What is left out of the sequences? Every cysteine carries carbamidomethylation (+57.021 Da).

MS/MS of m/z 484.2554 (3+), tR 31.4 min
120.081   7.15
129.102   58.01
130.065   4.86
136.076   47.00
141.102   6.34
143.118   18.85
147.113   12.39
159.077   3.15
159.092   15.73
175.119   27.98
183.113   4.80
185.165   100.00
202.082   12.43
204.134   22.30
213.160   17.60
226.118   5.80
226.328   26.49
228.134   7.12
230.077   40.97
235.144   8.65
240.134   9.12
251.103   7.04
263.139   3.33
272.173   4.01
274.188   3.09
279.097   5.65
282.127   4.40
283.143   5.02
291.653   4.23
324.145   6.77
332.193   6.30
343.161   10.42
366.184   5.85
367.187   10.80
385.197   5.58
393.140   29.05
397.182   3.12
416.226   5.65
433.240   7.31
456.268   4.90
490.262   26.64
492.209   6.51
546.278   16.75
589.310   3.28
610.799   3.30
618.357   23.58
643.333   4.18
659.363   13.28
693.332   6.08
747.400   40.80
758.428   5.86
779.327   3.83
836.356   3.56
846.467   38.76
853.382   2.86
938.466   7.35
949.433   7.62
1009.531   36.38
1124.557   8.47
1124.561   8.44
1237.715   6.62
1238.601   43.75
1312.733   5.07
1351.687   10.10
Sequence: VINDYVEKGTQGK
Match confidence: very high
Modified residues: none
Calculated monoisotopic mass: 1449.7464 Da
Error: -1.4 ppm
Matched intensity: 69%
Neutral mass: 1449.744 Da
Annotated peaks:
129.102,y1-H2O
136.076,imm Y
147.113,y1
159.077,internal GT
185.165,a2
202.082,internal ND-CO
204.134,y2
213.160,b2
228.134,internal IN
230.077,internal ND
235.144,internal YV-CO
251.103,internal DY-CO
263.139,internal YV
279.097,internal DY
332.193,y3
343.161,internal IND
393.140,internal NDY
433.240,y4
490.262,y5
492.209,internal NDYV
610.799,y11-H2O++
618.357,y6
747.400,y7
846.467,y8
1009.531,y9
1124.557,y10
1238.601,y11
1351.687,y12

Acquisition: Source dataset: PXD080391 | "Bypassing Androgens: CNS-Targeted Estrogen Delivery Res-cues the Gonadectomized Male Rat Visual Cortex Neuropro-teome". Sample: Rattus norvegicus. Experimental condition: strain: Brown Norway; material: visual cortex. Protease for the digest: trypsin. Measurements were performed with Orbitrap Exploris 480 as the instrument.